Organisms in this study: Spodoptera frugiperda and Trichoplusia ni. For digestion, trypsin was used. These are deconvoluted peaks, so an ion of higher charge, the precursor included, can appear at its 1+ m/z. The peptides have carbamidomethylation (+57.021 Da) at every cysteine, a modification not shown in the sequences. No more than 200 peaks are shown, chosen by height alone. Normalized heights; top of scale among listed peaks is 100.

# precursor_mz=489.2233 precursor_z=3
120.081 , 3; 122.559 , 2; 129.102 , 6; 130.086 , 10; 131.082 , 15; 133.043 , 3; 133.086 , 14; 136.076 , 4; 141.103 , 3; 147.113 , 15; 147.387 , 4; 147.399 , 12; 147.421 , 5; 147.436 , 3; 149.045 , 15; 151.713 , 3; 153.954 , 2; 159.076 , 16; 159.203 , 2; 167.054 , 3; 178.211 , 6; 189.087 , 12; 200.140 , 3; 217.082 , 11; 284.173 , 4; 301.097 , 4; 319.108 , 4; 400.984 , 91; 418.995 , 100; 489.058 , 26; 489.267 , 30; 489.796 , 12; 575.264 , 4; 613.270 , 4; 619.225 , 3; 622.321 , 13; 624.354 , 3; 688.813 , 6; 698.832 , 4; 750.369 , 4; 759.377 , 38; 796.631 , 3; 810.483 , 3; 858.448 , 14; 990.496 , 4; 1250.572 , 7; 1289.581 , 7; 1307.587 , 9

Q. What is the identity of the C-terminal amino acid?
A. Lysine (K)

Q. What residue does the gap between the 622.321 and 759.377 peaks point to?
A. Gap 137.056: histidine (H), residue mass 137.059.

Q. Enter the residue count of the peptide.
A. Residues: 13.

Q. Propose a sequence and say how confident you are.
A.
* ASGTCMVHFDNVK (prob. 99%)

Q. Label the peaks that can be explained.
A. y_6 = 759.38 | b_2 = 159.08 | a_2 = 131.08 | y_1 = 147.11 | y_7 = 858.45 | y_5 = 622.32 | y_1-NH3 = 130.09 | y_11 = 1307.59 | y_10 = 1250.57 | y_11-H2O = 1289.58 | y_12-H2O^2 = 688.81 | y_1-H2O = 129.10 | y_9^2 = 575.26 | GTC internal = 319.11 | GTC-H2O internal = 301.10 | F immonium = 120.08 | C(cam) immonium = 133.04

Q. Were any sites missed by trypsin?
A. None.